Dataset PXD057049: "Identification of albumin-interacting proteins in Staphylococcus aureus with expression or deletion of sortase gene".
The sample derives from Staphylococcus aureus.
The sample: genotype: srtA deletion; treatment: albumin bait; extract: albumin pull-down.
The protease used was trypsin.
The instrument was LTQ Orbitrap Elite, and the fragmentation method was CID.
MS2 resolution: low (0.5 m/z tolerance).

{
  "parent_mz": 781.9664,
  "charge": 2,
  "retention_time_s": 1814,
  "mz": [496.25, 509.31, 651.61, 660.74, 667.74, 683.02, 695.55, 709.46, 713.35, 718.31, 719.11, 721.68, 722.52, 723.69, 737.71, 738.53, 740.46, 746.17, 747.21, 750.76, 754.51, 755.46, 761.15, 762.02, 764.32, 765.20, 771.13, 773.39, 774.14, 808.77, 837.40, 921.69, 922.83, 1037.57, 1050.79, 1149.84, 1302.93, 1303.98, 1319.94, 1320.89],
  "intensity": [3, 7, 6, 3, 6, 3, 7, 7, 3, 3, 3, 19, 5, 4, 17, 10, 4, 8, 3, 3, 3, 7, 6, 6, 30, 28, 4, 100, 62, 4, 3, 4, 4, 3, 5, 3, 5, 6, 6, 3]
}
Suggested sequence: QTALVELLK[Carboxymethyl]HKPK, 0.75
Observed mass: 1561.918 Da
Ion assignments:
mz,ion
509.31,y4
695.55,y5
808.77,y6
921.69,y7
1050.79,y8
1149.84,y9
667.74,y11 2+
755.46,b7
1319.94,b11
496.25,b5-NH3
737.71,b7-H2O
1037.57,b9-NH3
1302.93,b11-NH3
773.39,prec-H2O 2+
1320.89,b11 iso1